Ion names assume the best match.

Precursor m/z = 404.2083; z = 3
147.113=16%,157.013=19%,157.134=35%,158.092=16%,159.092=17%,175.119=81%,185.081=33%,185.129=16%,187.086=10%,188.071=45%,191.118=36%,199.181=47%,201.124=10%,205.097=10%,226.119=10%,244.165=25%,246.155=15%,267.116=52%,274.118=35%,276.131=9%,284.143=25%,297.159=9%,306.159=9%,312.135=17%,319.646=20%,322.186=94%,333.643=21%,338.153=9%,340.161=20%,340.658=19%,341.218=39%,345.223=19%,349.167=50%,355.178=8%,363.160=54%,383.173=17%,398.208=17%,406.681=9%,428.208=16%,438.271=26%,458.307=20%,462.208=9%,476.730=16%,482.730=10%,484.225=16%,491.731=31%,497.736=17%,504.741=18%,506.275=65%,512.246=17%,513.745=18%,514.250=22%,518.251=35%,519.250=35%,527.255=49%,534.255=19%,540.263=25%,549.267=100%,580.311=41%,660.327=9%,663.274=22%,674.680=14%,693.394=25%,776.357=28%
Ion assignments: y10(2+) at 549.267 | y1 at 175.119 | a2 at 157.134 | y10-H2O(2+) at 540.263 | y9(2+) M+1 at 514.250 | y4 at 458.307 | y3 at 345.223 | y9-H2O(2+) at 504.741 | y9(2+) at 513.745 | precursor-H2O(3+) at 398.208 | b2 at 185.129 | y1-NH3 at 158.092 | y2 at 246.155 | y7(2+) at 406.681
Match: IALTDNSLVAR, carrying a calcium ion in place of two protons (+37.947 Da) at an undetermined site
Estimated probability: 0.90
Lower-ranked matches: -

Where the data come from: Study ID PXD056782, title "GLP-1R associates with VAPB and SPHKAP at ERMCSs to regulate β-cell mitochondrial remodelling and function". Source organism: Rattus norvegicus. Sample conditions: material: beta cell line (insulinoma cells); extract: anti-FLAG co-immunoprecipitate, on-bead tryptic digest. Protein cleavage by trypsin. The measurements used Q Exactive as the mass spectrometer and HCD for fragmentation.